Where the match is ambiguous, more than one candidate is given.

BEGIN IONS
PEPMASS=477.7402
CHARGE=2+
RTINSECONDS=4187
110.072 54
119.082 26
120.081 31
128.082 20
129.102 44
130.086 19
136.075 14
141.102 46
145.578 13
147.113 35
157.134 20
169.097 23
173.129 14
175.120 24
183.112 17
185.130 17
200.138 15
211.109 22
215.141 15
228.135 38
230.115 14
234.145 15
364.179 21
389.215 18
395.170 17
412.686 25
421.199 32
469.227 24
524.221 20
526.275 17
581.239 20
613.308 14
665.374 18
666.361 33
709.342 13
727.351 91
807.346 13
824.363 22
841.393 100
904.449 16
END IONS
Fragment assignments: 147.113 [y1+], 389.215 [y4+], 526.275 [y5+], 613.308 [y6+], 727.351 [y8+], 364.179 [y8++], 841.393 [y9+], 421.199 [y9++], 228.135 [b2+], 129.102 [y1-H2O+], 130.086 [y1-NH3+], 709.342 [y8-H2O+], 824.363 [y9-NH3+], 412.686 [y9-NH3++], 211.109 [b2-NH3+], 200.138 [a2+], 469.227 [parent-NH3++], 110.072 [H immonium]
Potential peptides:
  INGGSHAGNK, 0.99
Modified residues: none; Elemental formula: C38H63N15O14; Mass error: -2.1 ppm; Matched intensity: 57%; Backbone bonds with an ion: 6 of 9; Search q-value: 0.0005; Observed mass: 953.466 Da; Termini: one end was not made by the enzyme; Residues the ladder does not order: A7-N9

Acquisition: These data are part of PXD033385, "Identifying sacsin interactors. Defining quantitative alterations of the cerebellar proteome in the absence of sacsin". Organisms in this study: Homo sapiens and Mus musculus. Experimental condition: strain: C57BL/6; material: cerebellum; genotype: Sacs knockout; extract: whole tissue lysate (8 M urea); method: Orbitrap Exploris 480. Proteins were subjected to digestion with trypsin. The fragments were produced by HCD.